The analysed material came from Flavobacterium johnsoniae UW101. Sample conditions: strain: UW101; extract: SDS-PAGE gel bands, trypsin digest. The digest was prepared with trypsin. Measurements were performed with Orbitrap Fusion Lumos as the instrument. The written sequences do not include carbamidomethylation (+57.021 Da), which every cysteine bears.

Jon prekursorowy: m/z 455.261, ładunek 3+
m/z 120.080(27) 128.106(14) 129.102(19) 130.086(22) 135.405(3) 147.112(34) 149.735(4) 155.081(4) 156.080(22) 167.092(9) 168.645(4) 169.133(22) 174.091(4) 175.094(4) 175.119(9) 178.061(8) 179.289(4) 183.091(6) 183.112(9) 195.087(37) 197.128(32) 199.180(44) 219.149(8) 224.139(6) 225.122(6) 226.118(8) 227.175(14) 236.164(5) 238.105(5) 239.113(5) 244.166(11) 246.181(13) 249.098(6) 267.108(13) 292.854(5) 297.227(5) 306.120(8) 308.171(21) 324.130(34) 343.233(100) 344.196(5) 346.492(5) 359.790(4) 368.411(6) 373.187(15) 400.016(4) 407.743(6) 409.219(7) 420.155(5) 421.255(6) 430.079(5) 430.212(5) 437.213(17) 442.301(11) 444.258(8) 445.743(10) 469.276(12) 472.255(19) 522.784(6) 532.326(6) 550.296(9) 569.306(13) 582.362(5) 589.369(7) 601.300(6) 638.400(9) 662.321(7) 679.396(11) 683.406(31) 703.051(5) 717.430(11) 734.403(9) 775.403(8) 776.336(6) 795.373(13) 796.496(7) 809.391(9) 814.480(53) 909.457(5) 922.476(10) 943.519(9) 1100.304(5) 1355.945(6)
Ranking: {"LLGHEPGAFVPVK": 0.99}
Modifications: none | Elemental formula: C65H102N16O16 | Intensity explained: 53% | Protein match: histidine kinase (Fjoh_2316, A5FHH5) | Organism: Flavobacterium johnsoniae
Peak annotations: 120.080 imm. F, 129.102 y1-H2O, 130.086 y1-NH3, 147.112 y1, 199.180 a2, 226.118 int(PGA), 227.175 b2, 246.181 y2, 306.120 int(GHE-H2O), 308.171 int(LGH), 324.130 int(GHE), 343.233 y3, 344.196 int(FVP), 373.187 int(PGAF), 407.743 y8++, 421.255 b4, 437.213 int(LGHE), 442.301 y4, 472.255 int(PGAFV), 550.296 b5, 569.306 y11++, 589.369 y5, 717.430 y7, 775.403 b8, 814.480 y8, 922.476 b9, 943.519 y9
Probably co-isolated: LLTIGPAPK [z=2] - 244.166 y2, 469.276 y5, 582.362 y6, 683.406 y7, 796.496 y8